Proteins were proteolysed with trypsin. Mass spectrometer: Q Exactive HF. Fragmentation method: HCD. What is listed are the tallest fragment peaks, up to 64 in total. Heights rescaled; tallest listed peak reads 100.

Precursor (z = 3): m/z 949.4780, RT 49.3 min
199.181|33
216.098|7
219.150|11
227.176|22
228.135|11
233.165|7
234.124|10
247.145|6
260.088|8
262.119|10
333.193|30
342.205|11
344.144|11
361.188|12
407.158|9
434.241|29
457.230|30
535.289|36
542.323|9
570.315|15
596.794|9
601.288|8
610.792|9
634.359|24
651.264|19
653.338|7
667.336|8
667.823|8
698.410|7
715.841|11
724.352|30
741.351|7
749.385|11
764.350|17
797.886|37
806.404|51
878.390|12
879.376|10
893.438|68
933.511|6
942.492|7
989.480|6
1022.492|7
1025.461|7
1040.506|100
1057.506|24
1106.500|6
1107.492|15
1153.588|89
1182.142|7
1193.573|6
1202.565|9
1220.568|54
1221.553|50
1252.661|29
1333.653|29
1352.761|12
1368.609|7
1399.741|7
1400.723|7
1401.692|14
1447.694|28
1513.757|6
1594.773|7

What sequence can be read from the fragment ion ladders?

Precursor m/z 949.4780, charge 3+, neutral mass 2845.412 Da.

Start at 19.018 (water plus a proton) and follow the y series from the C-terminus:
y2 333.193: +314.175 = a gap, perhaps K + W
y3 434.241: +101.048 = T
y4 535.289: +101.048 = T
y5 634.359: +99.070 = V
y6 749.385: +115.026 = D
y7 806.404: +57.019 = G
y8 893.438: +87.034 = S
y9 1040.506: +147.068 = F
y10 1153.588: +113.082 = L/I
y11 1252.661: +99.073 = V
What remains between the final y ion and the whole peptide (MH+)? 1593.76 = residues left unassigned

b series from the N-terminal end, starting value H+ (1.007):
b2 227.176: +226.169 = a gap consistent with L/I + L/I
b3 342.205: +115.029 = D
b4 457.230: +115.025 = D
b5 570.315: +113.085 = L/I
b6 698.410: +128.095 = K
b(n) 1057.506: +359.096 = residues left unassigned
b(n) 1220.568: +163.062 = Y
b(n) 1333.653: +113.085 = L/I
b(n) 1447.694: +114.041 = N
b(n) 1594.773: +147.079 = F

Partial sequence: [226.169 Da]DDLK[359.096 Da]YLNFVLFSGDVTT[314.175 Da]. I and L are not distinguished.

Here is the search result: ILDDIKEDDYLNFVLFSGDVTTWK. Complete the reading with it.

IL weighs 226.168, for the gap of 226.169.
EDD weighs 359.096, for the gap of 359.096.
WK weighs 314.174, for the gap of 314.175.
The peptide's calculated mass is 2845.406 Da.

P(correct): 99%
Peak labels: [(1040.506, "y_9"), (1153.588, "y_10"), (893.438, "y_8"), (1220.568, "b_10"), (806.404, "y_7"), (797.886, "b_13 2+"), (535.289, "y_4"), (199.181, "a_2"), (333.193, "y_2"), (724.352, "b_12 2+"), (457.230, "b_4"), (434.241, "y_3"), (1252.661, "y_11"), (1333.653, "b_11"), (1447.694, "b_12"), (634.359, "y_5"), (1057.506, "b_9"), (227.176, "b_2"), (570.315, "b_5"), (361.188, "int(NFV)"), (228.135, "int(LN)"), (344.144, "int(LDD)"), (715.841, "b_12-NH3 2+"), (342.205, "b_3"), (749.385, "y_6"), (219.150, "int(FV-CO)"), (234.124, "int(NF-CO)"), (262.119, "int(NF)"), (610.792, "b_10 2+"), (542.323, "a_5"), (1202.565, "b_10-H2O"), (407.158, "int(FSGD)"), (260.088, "int(SGD)"), (667.336, "b_11 2+"), (1594.773, "b_13"), (698.410, "b_6"), (1022.492, "y_9-H2O"), (247.145, "int(FV)")]